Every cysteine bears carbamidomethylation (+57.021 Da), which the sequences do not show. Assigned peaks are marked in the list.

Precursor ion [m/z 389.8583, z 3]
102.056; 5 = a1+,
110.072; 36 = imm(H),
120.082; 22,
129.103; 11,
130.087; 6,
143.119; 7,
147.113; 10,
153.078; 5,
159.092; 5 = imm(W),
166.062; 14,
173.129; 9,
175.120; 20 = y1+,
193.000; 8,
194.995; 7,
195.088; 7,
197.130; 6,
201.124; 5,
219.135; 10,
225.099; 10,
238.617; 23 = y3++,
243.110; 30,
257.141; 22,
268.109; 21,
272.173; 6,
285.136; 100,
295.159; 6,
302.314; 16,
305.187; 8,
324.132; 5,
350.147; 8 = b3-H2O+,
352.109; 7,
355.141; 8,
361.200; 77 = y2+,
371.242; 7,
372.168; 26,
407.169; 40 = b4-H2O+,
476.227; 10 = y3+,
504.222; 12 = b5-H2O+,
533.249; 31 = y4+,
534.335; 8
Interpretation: ETHGPLGDWR (prob. 90%)
Mods: none; Molecular formula: C51H74N16O16; Backbone bonds with an ion: 4 of 9; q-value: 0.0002; Residues whose order the peaks leave open: E1-L6

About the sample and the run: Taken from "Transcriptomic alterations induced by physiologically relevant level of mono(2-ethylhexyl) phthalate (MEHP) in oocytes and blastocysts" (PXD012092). Organism of origin: Bos taurus. enzyme=trypsin. Instrument of acquisition: Q Exactive.